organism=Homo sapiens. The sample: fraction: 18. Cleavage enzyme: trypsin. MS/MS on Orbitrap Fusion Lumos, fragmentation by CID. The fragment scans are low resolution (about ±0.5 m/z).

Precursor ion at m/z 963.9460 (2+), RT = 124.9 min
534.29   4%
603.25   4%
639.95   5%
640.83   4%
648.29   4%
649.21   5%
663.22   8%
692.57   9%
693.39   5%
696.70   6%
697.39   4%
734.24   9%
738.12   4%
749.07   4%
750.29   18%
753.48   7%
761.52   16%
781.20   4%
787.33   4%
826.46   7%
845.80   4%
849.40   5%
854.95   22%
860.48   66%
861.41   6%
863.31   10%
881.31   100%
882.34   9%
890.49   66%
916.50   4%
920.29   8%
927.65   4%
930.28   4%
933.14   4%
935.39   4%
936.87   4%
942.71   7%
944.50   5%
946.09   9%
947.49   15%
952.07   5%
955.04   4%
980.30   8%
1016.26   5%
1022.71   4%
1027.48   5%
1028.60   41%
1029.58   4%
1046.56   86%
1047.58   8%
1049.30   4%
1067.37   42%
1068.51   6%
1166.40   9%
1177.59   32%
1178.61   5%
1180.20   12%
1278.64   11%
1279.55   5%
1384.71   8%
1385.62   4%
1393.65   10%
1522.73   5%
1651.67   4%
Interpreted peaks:
ion	m/z
y5	534.29
y6	649.21
y7	750.29
y8	881.31
y9	980.30
y10	1067.37
y11	1166.40
b4	648.29
b5	761.52
b6	860.48
b7	947.49
b8	1046.56
b9	1177.59
b10	1278.64
b11	1393.65
b12	1522.73
b13	1651.67
y8-H2O	863.31
y10-H2O	1049.30
b8-H2O	1028.60
prec-H2O²⁺	955.04
b6 isotope	861.41
y8 isotope	882.34
b8-H2O isotope	1029.58
b8 isotope	1047.58
y10 isotope	1068.51
b9 isotope	1178.61
Proposed peptide: [TMT6plex]-AMESLVSVMTDEEGAE
Est. probability: 99%
Other candidates: none
Theoretical neutral mass: 1925.8801 Da | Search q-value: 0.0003 | Precursor neutral mass: 1925.877 Da | Residues whose order the peaks leave open: A1-S4, G14-E16